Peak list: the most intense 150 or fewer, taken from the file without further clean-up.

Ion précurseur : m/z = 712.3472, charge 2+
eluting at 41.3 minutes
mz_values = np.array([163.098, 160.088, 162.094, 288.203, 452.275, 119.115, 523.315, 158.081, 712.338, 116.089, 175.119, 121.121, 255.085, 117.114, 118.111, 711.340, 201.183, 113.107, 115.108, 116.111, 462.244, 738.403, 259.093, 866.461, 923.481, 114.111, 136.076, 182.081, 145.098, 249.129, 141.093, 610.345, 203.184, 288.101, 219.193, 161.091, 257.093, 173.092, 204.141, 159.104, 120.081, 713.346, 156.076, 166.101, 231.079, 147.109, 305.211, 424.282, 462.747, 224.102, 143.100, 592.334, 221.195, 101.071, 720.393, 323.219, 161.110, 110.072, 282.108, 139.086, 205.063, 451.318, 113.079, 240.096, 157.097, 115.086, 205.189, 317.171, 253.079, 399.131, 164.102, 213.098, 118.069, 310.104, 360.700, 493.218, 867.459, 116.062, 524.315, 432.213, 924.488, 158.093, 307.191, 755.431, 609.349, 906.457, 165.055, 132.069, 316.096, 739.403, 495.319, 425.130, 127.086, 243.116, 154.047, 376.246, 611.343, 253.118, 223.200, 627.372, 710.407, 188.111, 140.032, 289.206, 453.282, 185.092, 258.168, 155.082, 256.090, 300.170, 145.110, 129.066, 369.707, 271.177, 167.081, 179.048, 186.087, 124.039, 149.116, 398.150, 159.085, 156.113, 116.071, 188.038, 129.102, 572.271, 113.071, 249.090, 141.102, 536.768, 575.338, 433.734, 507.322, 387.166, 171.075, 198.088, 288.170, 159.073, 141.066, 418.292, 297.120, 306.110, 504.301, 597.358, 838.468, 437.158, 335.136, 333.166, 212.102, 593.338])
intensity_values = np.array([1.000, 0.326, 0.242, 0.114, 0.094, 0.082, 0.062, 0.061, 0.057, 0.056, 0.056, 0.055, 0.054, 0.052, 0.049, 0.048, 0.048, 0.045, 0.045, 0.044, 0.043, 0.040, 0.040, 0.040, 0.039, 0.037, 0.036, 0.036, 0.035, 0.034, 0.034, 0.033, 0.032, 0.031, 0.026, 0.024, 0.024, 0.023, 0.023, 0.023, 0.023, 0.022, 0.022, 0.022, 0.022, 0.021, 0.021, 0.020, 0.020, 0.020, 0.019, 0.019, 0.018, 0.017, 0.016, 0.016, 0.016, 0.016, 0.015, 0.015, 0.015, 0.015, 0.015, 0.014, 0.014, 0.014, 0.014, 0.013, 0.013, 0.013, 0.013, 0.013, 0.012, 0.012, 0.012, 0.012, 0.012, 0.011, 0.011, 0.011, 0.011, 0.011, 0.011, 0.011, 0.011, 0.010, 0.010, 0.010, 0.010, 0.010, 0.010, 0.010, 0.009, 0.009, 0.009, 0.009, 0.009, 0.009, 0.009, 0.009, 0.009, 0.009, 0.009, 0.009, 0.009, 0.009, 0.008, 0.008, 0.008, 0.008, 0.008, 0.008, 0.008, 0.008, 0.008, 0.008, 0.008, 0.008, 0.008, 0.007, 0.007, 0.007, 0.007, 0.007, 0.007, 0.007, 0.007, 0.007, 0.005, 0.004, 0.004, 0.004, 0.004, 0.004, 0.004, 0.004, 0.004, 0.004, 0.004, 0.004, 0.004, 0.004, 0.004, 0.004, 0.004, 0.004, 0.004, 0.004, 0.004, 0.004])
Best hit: (itraq8)-FASQQGM(ox)TAY
ID confidence: strong
Formula: C55[13C]7H94N15[15N]O20S | From protein: Calponin-1 (CNN1, P51911) | Organism: Homo sapiens | Measured neutral mass: 1422.680 Da | Termini: one end was not made by the enzyme
Interpreted peaks: 452.28: b1 | 119.12: reporter ion | 523.32: b2 | 712.34: parent^2+ | 121.12: reporter ion | 117.11: reporter ion | 118.11: reporter ion | 113.11: reporter ion | 115.11: reporter ion | 116.11: reporter ion | 738.40: b4 | 866.46: b5 | 923.48: b6 | 114.11: reporter ion | 136.08: immonium Y | 182.08: y1 | 610.35: b3 | 305.21: cleaved tag | 424.28: a1 | 592.33: b3-H2O | 101.07: immonium Q | 720.39: b4-H2O | 867.46: b5 isotope | 524.32: b2 isotope | 924.49: b6 isotope | 906.46: b6-NH3 | 739.40: b4 isotope | 495.32: a2 | 253.12: y2 | 710.41: a4 | 453.28: b1 isotope | 838.47: a5 | 593.34: b3-H2O isotope

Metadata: Sample from Homo sapiens. Sample conditions: material: uterosacral ligament connective tissue. Digestion of the proteins employed trypsin. The mass spectrometer used for acquisition was Q Exactive.